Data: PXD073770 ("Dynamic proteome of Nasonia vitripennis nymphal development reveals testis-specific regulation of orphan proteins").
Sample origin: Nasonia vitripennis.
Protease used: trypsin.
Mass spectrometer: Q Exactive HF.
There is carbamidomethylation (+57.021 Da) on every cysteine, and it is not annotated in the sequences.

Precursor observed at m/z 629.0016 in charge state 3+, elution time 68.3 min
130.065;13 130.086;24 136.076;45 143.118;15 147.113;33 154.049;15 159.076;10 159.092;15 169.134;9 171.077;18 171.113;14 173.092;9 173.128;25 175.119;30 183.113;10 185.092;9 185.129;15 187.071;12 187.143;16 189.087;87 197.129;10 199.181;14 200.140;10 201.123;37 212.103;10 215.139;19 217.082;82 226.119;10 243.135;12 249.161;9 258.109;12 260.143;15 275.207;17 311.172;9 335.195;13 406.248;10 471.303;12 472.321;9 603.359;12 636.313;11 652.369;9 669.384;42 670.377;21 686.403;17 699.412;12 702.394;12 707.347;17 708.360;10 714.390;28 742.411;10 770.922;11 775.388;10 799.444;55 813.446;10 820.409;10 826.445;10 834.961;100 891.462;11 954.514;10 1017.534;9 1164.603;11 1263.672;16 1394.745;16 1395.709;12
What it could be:
- SEAGLTERFELFVMKK, good
Molecular formula: C85H137N21O25S
Theoretical neutral mass: 1883.9815 Da
Mass error: +0.8 ppm
Backbone bonds with an ion: 6 of 15
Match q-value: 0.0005
Taxon: Nasonia vitripennis
Fragment annotation:
834.96: y14^2+
189.09: a2
217.08: b2
799.44: y13^2+
147.11: y1
714.39: y11^2+
130.09: y1-NH3
275.21: y2
258.11: internal-EAG
406.25: y3
826.45: y14-NH3^2+